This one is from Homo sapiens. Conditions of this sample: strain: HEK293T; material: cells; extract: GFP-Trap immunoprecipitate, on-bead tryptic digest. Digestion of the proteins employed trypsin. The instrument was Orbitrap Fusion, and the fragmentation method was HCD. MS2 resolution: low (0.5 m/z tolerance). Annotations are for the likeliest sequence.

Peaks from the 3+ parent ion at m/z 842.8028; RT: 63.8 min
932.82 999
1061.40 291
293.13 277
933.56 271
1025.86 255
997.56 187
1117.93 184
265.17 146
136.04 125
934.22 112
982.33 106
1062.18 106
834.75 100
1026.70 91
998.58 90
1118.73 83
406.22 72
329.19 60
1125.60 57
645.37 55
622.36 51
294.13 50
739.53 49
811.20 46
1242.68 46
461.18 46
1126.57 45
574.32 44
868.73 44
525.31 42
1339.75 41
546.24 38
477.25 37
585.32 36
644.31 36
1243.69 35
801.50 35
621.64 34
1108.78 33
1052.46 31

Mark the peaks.
imm Y (136.04), a2 (265.17), b2 (293.13), b3 (406.22), b4 (477.25), b5-18 (546.24), y5 (585.32), y17^3 (622.36), y7 (801.50), y15^2 (834.75), y17^2 (932.82), y18^2 (982.33), y9 (997.56), y9 iso1 (998.58), y19^2 (1025.86), y20^2 (1061.40), y21^2 (1117.93), y10 (1125.60), y10 iso1 (1126.57), y12 (1339.75)

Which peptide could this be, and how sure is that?
  YEIASVPVSLQTLKPVTDRANPK | firm

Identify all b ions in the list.
b2, b3 and b4.

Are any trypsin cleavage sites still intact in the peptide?
Cleavage was missed after R19, for a total of 1.

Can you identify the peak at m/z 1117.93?
Assignment for m/z 1117.93: y21^2, i.e. the last 21 residues (IASVPVSLQTLKPVTDRANPK), charge 2+.

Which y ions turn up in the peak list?
y5, y7, y9, y10, y12, y15, y17, y18, y19, y20 and y21.